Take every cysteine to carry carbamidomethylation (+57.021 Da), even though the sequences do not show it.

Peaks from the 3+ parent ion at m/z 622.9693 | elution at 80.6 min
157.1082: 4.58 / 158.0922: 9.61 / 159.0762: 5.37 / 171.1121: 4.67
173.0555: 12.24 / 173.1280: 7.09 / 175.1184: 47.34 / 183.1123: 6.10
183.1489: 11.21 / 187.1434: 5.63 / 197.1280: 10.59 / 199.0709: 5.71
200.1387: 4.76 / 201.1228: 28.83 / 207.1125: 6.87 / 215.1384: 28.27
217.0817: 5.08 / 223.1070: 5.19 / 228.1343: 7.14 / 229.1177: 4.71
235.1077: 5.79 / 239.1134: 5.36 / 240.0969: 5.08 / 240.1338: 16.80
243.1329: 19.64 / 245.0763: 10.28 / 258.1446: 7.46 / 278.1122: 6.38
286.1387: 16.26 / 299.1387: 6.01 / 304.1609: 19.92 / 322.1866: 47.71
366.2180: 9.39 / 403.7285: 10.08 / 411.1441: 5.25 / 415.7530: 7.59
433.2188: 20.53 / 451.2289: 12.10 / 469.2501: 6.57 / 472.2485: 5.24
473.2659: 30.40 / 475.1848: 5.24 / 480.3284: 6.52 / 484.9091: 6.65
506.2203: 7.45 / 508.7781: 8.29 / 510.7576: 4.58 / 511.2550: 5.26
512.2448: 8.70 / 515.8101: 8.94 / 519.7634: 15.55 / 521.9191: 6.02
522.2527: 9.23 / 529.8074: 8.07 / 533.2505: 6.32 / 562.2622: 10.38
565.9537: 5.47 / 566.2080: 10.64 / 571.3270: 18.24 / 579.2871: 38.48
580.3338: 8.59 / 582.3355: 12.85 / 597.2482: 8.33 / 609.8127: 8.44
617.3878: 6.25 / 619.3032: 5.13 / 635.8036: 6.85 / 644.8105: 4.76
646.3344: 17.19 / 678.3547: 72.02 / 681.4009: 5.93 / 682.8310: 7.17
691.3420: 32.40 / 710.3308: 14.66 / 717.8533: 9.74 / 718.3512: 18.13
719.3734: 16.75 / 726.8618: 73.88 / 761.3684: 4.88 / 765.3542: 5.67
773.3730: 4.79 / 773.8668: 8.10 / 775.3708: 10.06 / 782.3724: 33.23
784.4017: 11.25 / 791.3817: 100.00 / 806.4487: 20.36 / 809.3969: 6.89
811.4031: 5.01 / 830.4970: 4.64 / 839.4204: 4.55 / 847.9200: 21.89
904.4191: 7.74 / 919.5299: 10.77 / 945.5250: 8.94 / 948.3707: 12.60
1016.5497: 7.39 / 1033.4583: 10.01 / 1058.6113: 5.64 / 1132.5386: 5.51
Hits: unidentified
Observed mass: 1865.886 Da

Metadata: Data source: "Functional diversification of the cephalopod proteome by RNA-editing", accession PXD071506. Species in the dataset: Homo sapiens and Doryteuthis pealeii. Peptides were generated by digestion with trypsin. The measurements used Orbitrap Exploris 480 as the mass spectrometer and HCD for fragmentation.